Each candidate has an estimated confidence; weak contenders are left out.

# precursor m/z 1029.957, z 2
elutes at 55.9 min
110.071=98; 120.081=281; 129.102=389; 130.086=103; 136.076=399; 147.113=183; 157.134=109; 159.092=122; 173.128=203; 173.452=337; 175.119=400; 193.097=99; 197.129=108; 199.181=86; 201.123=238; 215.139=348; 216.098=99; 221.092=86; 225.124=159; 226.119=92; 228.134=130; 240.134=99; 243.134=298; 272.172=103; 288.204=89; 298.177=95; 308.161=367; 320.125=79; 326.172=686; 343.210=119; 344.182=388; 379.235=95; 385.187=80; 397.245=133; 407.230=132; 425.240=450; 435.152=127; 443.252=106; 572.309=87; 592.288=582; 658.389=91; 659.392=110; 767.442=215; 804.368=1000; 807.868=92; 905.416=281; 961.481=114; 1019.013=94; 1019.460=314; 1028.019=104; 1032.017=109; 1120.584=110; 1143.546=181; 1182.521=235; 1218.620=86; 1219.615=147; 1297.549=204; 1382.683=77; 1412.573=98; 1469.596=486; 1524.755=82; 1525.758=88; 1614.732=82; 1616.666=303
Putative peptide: ELTVFGDDYNTPDGSC[Carbamidomethyl]IR - 99%
Modified residues: carbamidomethylation on C16
Elemental formula: C87H131N23O33S
Calculated monoisotopic mass: 2057.9000 Da
Cleavages seen: 13 of 17
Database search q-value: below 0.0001
Observed mass: 2057.899 Da
Order not fixed by the main ion series: E1-L2, P12-D13, G14-C16
Fragment ions: 175.119 is y1 | 288.204 is y2 | 592.288 is y5 | 804.368 is y7 | 905.416 is y8 | 1019.460 is y9 | 1182.521 is y10 | 1297.549 is y11 | 1412.573 is y12 | 1469.596 is y13 | 1616.666 is y14 | 243.134 is b2 | 344.182 is b3 | 443.252 is b4 | 225.124 is b2-18 | 326.172 is b3-18 | 425.240 is b4-18 | 572.309 is b5-18 | 215.139 is a2 | 173.128 is TV-28 internal | 201.123 is TV internal | 216.098 is NT internal | 320.125 is FGD internal | 435.152 is FGDD internal | 120.081 is Imm-F | 136.076 is Imm-Y

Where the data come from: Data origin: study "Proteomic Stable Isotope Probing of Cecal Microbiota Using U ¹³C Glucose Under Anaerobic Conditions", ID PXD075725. Conditions of this sample: organism: mouse cecal microbiota; treatment: 100% U-13C glucose labelling; medium: deoxygenated M9 medium with 0.3 g/L sodium thioglycolate; setting: anaerobic incubation. The digestion used trypsin. Note that the data were acquired on Orbitrap Fusion Lumos with HCD fragmentation.